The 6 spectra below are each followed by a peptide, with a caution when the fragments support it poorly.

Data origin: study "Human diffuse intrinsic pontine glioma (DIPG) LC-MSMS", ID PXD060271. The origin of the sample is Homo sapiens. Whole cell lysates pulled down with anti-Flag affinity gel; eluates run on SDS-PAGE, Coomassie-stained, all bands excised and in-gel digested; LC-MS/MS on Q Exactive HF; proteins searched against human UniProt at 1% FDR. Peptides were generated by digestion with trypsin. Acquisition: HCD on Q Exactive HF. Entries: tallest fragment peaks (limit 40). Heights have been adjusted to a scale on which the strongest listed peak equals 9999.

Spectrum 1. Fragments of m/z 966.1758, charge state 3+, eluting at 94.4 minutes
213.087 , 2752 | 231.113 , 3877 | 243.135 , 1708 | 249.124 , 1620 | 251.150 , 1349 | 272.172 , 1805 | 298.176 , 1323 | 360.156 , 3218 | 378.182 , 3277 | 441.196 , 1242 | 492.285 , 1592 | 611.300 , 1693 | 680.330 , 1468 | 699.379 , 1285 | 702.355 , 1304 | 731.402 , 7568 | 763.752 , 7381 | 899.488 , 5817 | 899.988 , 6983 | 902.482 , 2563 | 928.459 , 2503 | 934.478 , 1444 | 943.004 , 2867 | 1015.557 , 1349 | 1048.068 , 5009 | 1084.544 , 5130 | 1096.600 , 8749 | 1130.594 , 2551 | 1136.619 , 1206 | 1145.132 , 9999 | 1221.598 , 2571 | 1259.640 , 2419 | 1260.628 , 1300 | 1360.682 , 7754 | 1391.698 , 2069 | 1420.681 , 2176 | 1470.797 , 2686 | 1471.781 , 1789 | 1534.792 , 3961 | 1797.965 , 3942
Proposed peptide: FTFPDPPPLSPPVLGLHGVTFGYQGQK (confidence 0.90)
Error: +3.3 ppm; From protein: ATP-binding cassette sub-family F member 1 (ABCF1, Q8NE71); Position in protein: 612-638
Labelled peaks:
* 680.33 = y6
* 928.46 = y8 +TF
* 1084.54 = y10 +GV
* 1221.60 = y11 +H
* 611.30 = y11^2+
* 1391.70 = y13 +GL
* 1797.97 = y17
* 899.49 = y17^2+
* 943.00 = y18^2+ +S
* 1048.07 = y20^2+ +PL
* 1096.60 = y21^2+ +P
* 1145.13 = y22^2+ +P
* 249.12 = b2 +FT
* 934.48 = y18-NH3^2+
* 1136.62 = y22-NH3^2+
* 231.11 = b2-H2O
* 378.18 = b3-H2O
* 213.09 = internal PD
* 251.15 = internal LH
* 298.18 = internal PLS
* 360.16 = internal FPD
* 492.29 = internal PPPLS
* 899.99 = y17^2+ isotope

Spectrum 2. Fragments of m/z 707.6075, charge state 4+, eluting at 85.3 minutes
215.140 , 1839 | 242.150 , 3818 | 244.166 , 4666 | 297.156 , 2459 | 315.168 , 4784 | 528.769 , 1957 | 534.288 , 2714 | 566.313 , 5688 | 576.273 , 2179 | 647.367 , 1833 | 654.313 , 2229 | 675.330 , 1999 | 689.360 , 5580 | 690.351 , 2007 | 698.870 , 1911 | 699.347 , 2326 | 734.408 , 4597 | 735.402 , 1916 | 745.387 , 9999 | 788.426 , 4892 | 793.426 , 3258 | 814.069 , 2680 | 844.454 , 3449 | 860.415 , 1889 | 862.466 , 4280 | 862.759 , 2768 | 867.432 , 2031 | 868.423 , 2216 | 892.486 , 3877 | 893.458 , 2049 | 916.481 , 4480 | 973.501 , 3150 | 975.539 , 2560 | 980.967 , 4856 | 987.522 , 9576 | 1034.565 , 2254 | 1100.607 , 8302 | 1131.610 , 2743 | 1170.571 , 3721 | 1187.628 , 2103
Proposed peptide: none found

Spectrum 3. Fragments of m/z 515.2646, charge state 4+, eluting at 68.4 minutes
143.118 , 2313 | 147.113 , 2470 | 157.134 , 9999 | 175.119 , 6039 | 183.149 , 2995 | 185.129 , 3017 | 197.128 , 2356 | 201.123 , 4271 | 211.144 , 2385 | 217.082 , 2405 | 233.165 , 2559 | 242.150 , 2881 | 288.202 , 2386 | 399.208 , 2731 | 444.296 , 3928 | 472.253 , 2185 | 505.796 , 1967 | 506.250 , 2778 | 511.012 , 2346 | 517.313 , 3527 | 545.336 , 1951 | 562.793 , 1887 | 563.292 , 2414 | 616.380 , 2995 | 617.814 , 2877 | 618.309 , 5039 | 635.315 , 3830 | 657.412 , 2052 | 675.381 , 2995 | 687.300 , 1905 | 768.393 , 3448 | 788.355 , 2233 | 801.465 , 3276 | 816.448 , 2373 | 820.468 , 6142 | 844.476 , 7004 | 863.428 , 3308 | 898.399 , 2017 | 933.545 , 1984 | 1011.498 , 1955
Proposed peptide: VRDTYLDTQVVGQTGVIR with a calcium ion in place of two protons (+37.947 Da) (unlocalised) (confidence 0.40)
Labelled peaks:
* 175.12 = y1 +R
* 288.20 = y2 +I
* 444.30 = y4 +GV
* 545.34 = y5 +T
* 472.25 = b4
* 635.32 = b5 +Y
* 511.01 = p-NH3^4+

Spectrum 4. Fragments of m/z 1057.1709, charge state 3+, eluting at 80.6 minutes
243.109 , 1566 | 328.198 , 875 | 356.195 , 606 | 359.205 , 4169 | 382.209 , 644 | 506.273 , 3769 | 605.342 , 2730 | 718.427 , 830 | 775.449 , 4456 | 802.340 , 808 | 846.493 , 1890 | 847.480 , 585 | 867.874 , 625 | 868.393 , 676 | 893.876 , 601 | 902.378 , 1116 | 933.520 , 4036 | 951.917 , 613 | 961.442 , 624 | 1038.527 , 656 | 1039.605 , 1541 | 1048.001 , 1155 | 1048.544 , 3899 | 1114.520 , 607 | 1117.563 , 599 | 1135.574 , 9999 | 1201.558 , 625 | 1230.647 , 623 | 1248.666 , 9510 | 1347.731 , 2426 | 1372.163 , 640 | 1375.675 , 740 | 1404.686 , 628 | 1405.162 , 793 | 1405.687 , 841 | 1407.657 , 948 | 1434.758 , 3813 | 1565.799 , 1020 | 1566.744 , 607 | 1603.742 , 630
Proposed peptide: GQGIAAQM(ox)GHFSGSSGNMSVLSDSAGIVFPSR with an M+1 precursor (confidence 0.95)
From protein: NHS-like protein 1 (NHSL1, Q5SYE7); Position in protein: 288-319
Labelled peaks:
* 359.21 = y3 +PSR
* 506.27 = y4 +F
* 605.34 = y5 +V
* 718.43 = y6 +I
* 775.45 = y7 +G
* 846.49 = y8 +A
* 933.52 = y9 +S
* 1048.54 = y10 +D
* 1135.57 = y11 +S
* 1248.67 = y12 +L
* 1347.73 = y13 +V
* 1434.76 = y14 +S
* 1565.80 = y15 +M
* 243.11 = b3 +GQG
* 356.20 = b4 +I
* 1114.52 = b11
* 1201.56 = b12 +S
* 867.87 = b18^2+
* 1117.56 = y11-H2O
* 1230.65 = y12-H2O
* 902.38 = b19-H2O^2+
* 951.92 = b20-H2O^2+
* 328.20 = a4

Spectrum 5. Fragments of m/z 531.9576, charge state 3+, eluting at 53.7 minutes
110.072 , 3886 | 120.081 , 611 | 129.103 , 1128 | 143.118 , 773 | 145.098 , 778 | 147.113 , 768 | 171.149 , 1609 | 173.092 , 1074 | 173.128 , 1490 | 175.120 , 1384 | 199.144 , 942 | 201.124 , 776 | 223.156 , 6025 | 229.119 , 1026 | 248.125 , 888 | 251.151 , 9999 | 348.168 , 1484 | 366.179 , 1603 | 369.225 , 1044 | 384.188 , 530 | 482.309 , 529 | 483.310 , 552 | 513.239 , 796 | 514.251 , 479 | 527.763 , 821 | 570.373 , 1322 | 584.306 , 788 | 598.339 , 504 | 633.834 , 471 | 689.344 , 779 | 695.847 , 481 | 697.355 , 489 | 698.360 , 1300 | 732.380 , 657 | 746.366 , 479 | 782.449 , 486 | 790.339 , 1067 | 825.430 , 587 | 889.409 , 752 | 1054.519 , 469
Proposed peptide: VVEVLAGH(cam)GHLYSR (confidence 0.25) or VVEVLAGHGH(cam)LYSR (confidence 0.10)
Labelled peaks (top candidate):
* 175.12 = y1 +R
* 732.38 = y6
* 1054.52 = y9 +AGH(cam)
* 527.76 = y9^2+
* 584.31 = y10^2+ +L
* 633.83 = y11^2+ +V
* 698.36 = y12^2+ +E
* 199.14 = b2 +VV
* 171.15 = a2
* 110.07 = Imm-H

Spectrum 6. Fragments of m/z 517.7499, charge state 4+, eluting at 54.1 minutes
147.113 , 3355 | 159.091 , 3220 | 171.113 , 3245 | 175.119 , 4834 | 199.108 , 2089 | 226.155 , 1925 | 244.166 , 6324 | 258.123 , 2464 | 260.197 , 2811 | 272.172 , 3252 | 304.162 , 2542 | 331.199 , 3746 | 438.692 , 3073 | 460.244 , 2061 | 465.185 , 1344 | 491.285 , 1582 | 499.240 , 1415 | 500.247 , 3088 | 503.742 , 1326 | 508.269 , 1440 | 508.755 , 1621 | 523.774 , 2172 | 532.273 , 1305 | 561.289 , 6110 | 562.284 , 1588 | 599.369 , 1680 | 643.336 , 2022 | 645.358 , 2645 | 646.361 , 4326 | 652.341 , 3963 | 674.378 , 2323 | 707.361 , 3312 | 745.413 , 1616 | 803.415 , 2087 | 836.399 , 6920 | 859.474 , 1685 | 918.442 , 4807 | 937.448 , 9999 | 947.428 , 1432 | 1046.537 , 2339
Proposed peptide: GGS(-h2o)GSHNWGTVKDELTESPK (confidence 0.30) or GGSGS(-h2o)HNWGTVKDELTESPK (confidence 0.30) or GGSGSHNWGT(-h2o)VKDELTESPK (confidence 0.25)
From protein: SERPINE1 mRNA-binding protein 1 (SERBP1, Q8NC51); Position in protein: 217-236
Labelled peaks (top candidate):
* 147.11 = y1 +K
* 244.17 = y2 +P
* 331.20 = y3 +S
* 460.24 = y4 +E
* 561.29 = y5 +T
* 674.38 = y6 +L
* 803.42 = y7 +E
* 918.44 = y8 +D
* 1046.54 = y9 +K
* 523.77 = y9^2+
* 652.34 = y12^2+ +GTV
* 465.19 = b6
* 226.16 = y2-H2O
* 643.34 = y12-H2O^2+
* 159.09 = Imm-W